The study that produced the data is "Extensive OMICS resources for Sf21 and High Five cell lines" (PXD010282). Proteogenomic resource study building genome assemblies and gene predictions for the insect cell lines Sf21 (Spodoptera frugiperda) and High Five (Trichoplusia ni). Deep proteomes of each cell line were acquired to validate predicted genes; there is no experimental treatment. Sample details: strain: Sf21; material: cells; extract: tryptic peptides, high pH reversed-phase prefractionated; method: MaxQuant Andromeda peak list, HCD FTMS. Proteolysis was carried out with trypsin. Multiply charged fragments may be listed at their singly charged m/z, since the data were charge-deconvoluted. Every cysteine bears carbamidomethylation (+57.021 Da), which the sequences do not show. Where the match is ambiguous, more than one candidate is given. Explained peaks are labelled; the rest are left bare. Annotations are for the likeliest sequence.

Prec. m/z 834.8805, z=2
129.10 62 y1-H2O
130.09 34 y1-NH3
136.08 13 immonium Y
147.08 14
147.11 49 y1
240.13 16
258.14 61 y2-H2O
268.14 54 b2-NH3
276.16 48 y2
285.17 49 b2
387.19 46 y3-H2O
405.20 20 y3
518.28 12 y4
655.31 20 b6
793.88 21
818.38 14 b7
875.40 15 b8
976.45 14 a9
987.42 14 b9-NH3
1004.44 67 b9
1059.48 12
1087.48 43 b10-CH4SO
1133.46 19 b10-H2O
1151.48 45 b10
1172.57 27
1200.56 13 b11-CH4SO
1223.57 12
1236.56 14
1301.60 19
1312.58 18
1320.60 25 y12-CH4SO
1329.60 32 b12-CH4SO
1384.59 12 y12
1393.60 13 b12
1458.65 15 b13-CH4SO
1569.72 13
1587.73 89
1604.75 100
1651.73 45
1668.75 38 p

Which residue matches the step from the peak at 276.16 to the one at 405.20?
The separation is 129.04, consistent with glutamate (E) at residue mass 129.04.

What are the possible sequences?
QRPGSEYGEM[Oxidation]IEEK, very high

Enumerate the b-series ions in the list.
b2, b6, b7, b8, b9, b10 and b12.

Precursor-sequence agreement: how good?
Compared with the calculated m/z (834.8803), the error amounts to +0.2 ppm.

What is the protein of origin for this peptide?
UMP-CMP kinase (LOC118266071, A0A9R0CZW3, Spodoptera frugiperda), residues 58 to 71; the same sequence is also encoded elsewhere (other genes: 1).